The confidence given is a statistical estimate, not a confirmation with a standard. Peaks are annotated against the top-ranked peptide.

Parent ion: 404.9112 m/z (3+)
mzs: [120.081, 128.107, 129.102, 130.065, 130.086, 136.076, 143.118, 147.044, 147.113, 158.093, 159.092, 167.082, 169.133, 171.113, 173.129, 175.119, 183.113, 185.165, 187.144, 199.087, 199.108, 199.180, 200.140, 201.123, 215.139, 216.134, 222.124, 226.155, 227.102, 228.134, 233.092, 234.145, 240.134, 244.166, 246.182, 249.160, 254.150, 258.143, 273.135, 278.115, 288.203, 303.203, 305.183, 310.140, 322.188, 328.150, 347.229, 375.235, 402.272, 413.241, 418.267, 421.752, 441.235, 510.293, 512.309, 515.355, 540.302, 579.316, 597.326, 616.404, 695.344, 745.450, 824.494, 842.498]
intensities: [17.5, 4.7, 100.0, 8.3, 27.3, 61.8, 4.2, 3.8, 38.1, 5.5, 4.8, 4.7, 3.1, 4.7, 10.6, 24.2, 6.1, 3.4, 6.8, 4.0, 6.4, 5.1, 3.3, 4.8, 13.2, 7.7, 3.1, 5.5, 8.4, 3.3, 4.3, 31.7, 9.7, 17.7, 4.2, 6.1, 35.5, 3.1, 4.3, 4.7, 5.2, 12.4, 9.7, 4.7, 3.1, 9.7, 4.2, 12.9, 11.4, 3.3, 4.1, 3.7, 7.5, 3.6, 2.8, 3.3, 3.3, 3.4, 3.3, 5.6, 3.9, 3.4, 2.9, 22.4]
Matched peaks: 147.113 = y1 +K; 246.182 = y2 +V; 303.203 = y3 +G; 402.272 = y4 +V; 515.355 = y5 +L; 616.404 = y6 +T; 745.450 = y7 +E; 842.498 = y8 +P; 421.752 = y8^2; 597.326 = b5; 129.102 = y1-H2O; 130.086 = y1-NH3; 824.494 = y8-H2O; 413.241 = y8-NH3^2; 579.316 = b5-H2O; 215.139 = a2; 310.140 = int(PET-H2O); 328.150 = int(PET); 441.235 = int(PETL); 540.302 = int(PETLV)
Candidate: VE(+14.02)KPETLVGVK (confidence 85%)
Calculated mass: 1211.7125 Da
Precursor mass error: -0.6 ppm
Matched intensity: 42%
Order not fixed by the main ion series: V1-K3

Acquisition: Species: Treponema denticola ATCC 35405. The sample: strain: ATCC 35405. enzyme=trypsin. MS/MS acquired on Q Exactive.